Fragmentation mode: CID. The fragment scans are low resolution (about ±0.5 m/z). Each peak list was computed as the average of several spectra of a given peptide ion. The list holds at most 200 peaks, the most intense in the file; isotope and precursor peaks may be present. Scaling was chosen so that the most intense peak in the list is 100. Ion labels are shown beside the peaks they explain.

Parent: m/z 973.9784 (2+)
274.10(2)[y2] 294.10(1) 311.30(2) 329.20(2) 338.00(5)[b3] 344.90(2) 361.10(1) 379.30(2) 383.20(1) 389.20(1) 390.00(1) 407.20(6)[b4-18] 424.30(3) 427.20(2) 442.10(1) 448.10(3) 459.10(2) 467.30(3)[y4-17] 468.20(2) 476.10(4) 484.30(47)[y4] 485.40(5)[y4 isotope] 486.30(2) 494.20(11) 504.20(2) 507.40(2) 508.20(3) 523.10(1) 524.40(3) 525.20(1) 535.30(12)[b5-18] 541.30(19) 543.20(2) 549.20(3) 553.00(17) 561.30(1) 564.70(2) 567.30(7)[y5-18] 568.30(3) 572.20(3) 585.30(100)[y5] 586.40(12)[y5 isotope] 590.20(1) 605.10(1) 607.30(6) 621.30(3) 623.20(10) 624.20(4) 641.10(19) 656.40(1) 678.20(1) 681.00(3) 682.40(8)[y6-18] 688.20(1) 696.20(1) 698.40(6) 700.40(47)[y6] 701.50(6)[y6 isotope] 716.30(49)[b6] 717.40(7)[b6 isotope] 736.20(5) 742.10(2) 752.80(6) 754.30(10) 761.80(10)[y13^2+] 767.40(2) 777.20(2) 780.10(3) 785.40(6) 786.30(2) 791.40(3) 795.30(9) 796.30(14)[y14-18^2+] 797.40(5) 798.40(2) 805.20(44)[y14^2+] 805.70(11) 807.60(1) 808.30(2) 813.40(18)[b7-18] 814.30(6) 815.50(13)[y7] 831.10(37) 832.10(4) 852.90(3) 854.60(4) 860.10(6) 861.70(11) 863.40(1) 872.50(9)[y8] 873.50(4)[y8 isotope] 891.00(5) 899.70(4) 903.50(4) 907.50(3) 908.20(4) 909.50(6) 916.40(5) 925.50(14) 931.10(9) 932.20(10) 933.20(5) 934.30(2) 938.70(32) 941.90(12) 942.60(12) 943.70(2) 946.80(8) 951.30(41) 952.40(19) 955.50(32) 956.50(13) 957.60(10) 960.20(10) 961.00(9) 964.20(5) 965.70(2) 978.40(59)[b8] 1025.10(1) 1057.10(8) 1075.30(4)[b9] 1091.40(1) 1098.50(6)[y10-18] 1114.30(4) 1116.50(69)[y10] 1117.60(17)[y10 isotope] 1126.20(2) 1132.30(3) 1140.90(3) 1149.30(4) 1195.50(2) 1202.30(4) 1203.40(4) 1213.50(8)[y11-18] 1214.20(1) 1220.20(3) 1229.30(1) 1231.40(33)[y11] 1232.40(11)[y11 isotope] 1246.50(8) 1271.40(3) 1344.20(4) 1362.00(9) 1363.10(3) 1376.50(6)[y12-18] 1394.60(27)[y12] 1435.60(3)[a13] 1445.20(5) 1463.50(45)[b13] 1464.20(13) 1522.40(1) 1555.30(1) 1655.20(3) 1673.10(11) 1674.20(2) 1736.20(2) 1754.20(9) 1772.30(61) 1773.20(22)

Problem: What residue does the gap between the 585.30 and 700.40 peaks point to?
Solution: The observed gap, 115.10, agrees with the residue mass of aspartate (D), 115.03.

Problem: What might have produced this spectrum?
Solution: E[-18.0106]LLSQYDFPGDDTPIVR
Est. probability: 99%

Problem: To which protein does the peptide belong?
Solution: Elongation factor Tu 2 (tufB, P0CE48), residues 156 to 172 (not unique: other genes encoding it, 1).

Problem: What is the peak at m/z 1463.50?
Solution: Ion b13 is the peak at m/z 1463.50: the first 13 residues (ELLSQYDFPGDDT), charge 1+.

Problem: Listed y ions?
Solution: y2, y4, y5, y6, y7, y8, y10, y11, y12, y13 and y14.